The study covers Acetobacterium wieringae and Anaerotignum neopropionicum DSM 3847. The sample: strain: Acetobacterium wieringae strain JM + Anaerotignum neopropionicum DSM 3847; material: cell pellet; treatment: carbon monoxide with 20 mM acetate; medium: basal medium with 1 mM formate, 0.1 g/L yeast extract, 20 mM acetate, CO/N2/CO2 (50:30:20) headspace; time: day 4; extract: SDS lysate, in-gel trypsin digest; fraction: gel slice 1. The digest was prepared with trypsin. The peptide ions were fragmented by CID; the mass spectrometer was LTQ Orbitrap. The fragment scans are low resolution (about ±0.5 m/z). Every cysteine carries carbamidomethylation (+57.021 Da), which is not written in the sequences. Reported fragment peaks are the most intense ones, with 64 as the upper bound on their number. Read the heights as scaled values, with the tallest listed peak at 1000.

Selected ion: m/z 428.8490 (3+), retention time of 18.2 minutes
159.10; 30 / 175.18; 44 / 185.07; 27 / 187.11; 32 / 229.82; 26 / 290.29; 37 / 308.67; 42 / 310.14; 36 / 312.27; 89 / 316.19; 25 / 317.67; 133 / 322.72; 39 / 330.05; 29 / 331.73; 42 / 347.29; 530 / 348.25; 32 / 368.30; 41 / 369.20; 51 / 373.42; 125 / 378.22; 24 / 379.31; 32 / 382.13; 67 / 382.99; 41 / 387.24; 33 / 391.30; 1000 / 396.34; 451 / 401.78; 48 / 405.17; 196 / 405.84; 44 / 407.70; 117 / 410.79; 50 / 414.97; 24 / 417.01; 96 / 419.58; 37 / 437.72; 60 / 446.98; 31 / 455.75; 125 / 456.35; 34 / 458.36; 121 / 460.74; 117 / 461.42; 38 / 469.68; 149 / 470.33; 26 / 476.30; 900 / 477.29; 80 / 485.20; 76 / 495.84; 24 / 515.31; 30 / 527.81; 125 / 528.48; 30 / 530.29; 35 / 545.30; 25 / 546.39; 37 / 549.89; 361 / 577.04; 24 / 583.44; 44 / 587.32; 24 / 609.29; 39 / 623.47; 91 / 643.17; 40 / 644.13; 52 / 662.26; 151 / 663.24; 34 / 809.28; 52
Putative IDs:
1) TEHM[Oxidation]FFEGDR (99%)
Chemical formula: C55H77N15O19S; Calculated mass: 1283.5241 Da; Bonds covered: 8 of 9; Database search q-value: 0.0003; From protein: Pyruvate, phosphate dikinase (ppdK, A0A136WJ78); Residues: 562-571; Organism: Anaerotignum neopropionicum; Stretches of unproven order: T1-E2
Peak assignments:
159.10; 30 = unknown / 175.18; 44 = y1 / 185.07; 27 = unknown / 187.11; 32 = unknown / 229.82; 26 = unknown / 290.29; 37 = y2 / 308.67; 42 = unknown / 310.14; 36 = unknown / 312.27; 89 = y5++ / 316.19; 25 = unknown / 317.67; 133 = unknown / 322.72; 39 = unknown / 330.05; 29 = unknown / 331.73; 42 = unknown / 347.29; 530 = y3 / 348.25; 32 = unknown / 368.30; 41 = b3 / 369.20; 51 = unknown / 373.42; 125 = unknown / 378.22; 24 = unknown / 379.31; 32 = unknown / 382.13; 67 = unknown / 382.99; 41 = unknown / 387.24; 33 = unknown / 391.30; 1000 = unknown / 396.34; 451 = b6-H2O++ / 401.78; 48 = unknown / 405.17; 196 = b6++ / 405.84; 44 = unknown / 407.70; 117 = unknown / 410.79; 50 = unknown / 414.97; 24 = unknown / 417.01; 96 = unknown / 419.58; 37 = unknown / 437.72; 60 = unknown / 446.98; 31 = unknown / 455.75; 125 = unknown / 456.35; 34 = unknown / 458.36; 121 = y4-H2O / 460.74; 117 = b7-H2O++ / 461.42; 38 = unknown / 469.68; 149 = b7++ / 470.33; 26 = unknown / 476.30; 900 = y4 / 477.29; 80 = y4 M+1 / 485.20; 76 = unknown / 495.84; 24 = unknown / 515.31; 30 = b4 / 527.81; 125 = y8++ / 528.48; 30 = unknown / 530.29; 35 = unknown / 545.30; 25 = unknown / 546.39; 37 = unknown / 549.89; 361 = unknown / 577.04; 24 = unknown / 583.44; 44 = unknown / 587.32; 24 = unknown / 609.29; 39 = unknown / 623.47; 91 = y5 / 643.17; 40 = unknown / 644.13; 52 = unknown / 662.26; 151 = b5 / 663.24; 34 = b5 M+1 / 809.28; 52 = b6